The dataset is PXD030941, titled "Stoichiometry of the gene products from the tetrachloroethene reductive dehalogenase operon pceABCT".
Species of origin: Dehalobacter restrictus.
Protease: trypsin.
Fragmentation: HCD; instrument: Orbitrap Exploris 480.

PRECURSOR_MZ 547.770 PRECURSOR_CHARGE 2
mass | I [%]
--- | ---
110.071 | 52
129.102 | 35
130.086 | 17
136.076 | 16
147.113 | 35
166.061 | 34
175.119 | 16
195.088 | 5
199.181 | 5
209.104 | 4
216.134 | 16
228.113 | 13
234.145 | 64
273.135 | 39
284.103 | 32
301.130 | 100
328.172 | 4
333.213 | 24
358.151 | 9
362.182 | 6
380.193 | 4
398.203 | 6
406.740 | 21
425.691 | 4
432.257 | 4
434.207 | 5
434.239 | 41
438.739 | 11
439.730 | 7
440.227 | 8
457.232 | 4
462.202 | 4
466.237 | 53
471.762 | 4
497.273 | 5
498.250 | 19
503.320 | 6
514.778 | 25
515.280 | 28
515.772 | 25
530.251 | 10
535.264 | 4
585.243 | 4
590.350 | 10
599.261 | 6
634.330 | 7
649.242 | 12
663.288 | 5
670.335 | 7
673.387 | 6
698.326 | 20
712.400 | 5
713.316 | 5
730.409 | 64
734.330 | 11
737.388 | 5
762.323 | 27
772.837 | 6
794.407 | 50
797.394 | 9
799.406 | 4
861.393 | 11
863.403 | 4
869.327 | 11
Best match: YHGM(+15.99)SGIVSK
Confidence in the match: confident, 99%
Backbone bonds with an ion: 9 of 9
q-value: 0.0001
Species: Dehalobacter restrictus
Order taken from the database: none
Ions assigned:
m/z 301.130: b2
m/z 234.145: y2
m/z 730.409: y8-64
m/z 466.237: y9^2
m/z 110.071: immonium H
m/z 794.407: y8
m/z 434.239: y9-64^2
m/z 273.135: a2
m/z 129.102: y1-18
m/z 147.113: y1
m/z 762.323: b7
m/z 515.772: precursor-64^2
m/z 333.213: y3
m/z 698.326: b7-64
m/z 130.086: y1-17
m/z 216.134: y2-18
m/z 136.076: immonium Y
m/z 649.242: b6
m/z 861.393: b8
m/z 734.330: a7
m/z 590.350: y6
m/z 358.151: b3
m/z 797.394: b8-64
m/z 503.320: y5
m/z 673.387: y7-64
m/z 195.088: int HG
m/z 737.388: y7
m/z 585.243: b6-64
m/z 457.232: y9-18^2